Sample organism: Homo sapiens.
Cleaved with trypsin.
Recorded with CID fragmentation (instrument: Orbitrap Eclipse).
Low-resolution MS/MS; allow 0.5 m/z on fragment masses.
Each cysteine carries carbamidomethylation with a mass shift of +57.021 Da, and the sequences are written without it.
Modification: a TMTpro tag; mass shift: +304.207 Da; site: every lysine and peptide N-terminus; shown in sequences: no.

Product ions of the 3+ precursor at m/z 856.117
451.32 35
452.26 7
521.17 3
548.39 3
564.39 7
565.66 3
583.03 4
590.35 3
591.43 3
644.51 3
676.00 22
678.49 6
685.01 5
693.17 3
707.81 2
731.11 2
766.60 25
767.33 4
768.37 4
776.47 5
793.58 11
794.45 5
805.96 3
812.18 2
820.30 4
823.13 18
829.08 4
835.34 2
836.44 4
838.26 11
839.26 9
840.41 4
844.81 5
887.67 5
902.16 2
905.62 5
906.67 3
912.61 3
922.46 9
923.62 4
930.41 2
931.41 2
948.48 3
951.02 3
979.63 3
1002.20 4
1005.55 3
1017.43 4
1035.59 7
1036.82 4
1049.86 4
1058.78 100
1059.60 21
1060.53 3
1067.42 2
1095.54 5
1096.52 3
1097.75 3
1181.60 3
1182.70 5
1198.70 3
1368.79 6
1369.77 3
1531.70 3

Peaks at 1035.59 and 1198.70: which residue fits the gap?
It works out to 163.11, which fits tyrosine (Y) (residue mass 163.06).

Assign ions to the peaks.
451.32	y1 +K
564.39	y2 +I
678.49	y3 +N
793.58	y4 +D
922.46	y5 +E
1035.59	y6 +L
1198.70	y7 +Y
590.35	b3 +SVV
948.48	b6 +DEN
1095.54	b7 +F
1182.70	b8 +S
1368.79	b9 +W
1531.70	b10 +Y
766.60	b10^2
823.13	b11^2 +L
1058.78	b15^2
776.47	y4-17
1181.60	y7-17
676.00	b9-18^2
452.26	y1 iso1
794.45	y4 iso1
923.62	y5 iso1
1096.52	b7 iso1
1369.77	b9 iso1

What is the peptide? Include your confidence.
SVVDENFSWYLEDNIK
Probability correct: 99%